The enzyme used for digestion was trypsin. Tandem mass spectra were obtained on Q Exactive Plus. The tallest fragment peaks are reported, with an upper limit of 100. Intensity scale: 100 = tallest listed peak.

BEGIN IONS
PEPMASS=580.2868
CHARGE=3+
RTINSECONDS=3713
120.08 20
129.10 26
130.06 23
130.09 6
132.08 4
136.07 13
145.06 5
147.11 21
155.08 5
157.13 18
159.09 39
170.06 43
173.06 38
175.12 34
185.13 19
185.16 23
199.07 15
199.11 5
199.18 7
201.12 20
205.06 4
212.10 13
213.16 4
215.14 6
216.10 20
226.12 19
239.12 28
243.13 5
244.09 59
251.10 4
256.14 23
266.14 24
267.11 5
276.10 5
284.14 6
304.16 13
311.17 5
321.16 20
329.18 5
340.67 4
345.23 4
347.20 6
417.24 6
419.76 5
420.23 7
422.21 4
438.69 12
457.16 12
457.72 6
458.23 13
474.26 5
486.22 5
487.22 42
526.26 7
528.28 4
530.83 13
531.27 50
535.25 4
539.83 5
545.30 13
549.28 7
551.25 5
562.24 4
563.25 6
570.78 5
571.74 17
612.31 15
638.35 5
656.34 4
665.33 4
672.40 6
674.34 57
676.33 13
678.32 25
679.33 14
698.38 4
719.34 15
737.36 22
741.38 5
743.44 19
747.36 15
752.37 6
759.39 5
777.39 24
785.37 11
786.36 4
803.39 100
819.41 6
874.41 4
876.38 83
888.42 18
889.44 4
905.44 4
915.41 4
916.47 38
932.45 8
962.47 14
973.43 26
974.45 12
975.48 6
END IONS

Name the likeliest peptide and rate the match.
TPNVGGPGGPQVEW[Oxidation]TAR
Match probability: 0.90
Other possibilities: none found

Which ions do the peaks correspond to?
imm W 159.09; y1 175.12; b2 199.11; int. GGP 212.10; y4-H2O++ 266.14; int. PNV 311.17; y3 347.20; b6 526.26; y4-H2O 531.27; y4 549.28; y5 678.32; b9-H2O 719.34; b9 737.36; y6 777.39; y16++ 819.41; y7-NH3 888.42; y7 905.44; b11 962.47

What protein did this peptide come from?
Myosin-14 (Myh14, Q6URW6), residues 33 to 49.